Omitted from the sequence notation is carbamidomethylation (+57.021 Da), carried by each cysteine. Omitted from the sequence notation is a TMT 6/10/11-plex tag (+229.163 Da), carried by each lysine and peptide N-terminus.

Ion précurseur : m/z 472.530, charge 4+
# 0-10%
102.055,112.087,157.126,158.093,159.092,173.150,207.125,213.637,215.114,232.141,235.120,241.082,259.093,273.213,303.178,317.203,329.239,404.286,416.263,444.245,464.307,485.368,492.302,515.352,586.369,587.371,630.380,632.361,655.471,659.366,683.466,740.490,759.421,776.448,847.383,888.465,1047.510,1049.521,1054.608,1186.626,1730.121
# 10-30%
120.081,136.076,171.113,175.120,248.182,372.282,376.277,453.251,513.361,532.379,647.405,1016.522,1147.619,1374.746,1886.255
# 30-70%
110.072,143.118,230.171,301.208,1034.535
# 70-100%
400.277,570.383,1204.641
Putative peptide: AVIGIGIEEEDRK (very high, 99%)
PTMs: only the fixed ones
Monoisotopic mass: 1886.0879 Da
Intensity explained: 74%
Bonds covered: 12 of 12
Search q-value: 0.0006
Protein: Pre-mRNA-processing factor 6 (PRPF6, O94906)
Protein's organism: Homo sapiens
Measured neutral mass: 1886.091 Da
Residues the ladder does not order: none
Labelled peaks:
1204.64  y8
570.38  b4
400.28  b2
230.17  cleaved tag
1034.54  y6
301.21  b1
143.12  internal IG-CO
532.38  y2
513.36  b3
376.28  y1
453.25  y5++
372.28  a2
1147.62  y7
647.41  y3
1374.75  y10
1016.52  y6-H2O
171.11  internal IG
776.45  y4
273.21  a1
740.49  b6
102.06  imm(E)
759.42  y4-NH3
485.37  a3
659.37  y9++
683.47  b5
1186.63  y8-H2O
655.47  a5
630.38  y3-NH3
112.09  imm(R-NH3)
888.47  y5-NH3
515.35  y2-NH3
259.09  internal EE
444.25  y5-H2O++
241.08  internal EE-H2O

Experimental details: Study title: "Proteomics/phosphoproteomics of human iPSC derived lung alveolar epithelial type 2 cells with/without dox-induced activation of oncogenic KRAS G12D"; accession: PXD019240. The biological material was derived from Homo sapiens. Sample details: strain: iPSC line with NKX2-1 GFP and SFTPC tdTomato reporters; material: iPSC-derived alveolar epithelial type 2 cells; genotype: doxycycline-inducible KRAS G12D in AAVS1; extract: whole proteome; tmt mix: doxycycline vs vehicle. Digestion enzyme: trypsin. Measurements were performed with Q Exactive HF-X as the instrument. Fragment m/z values are singly charged equivalents where a charge could be assigned, and as recorded otherwise.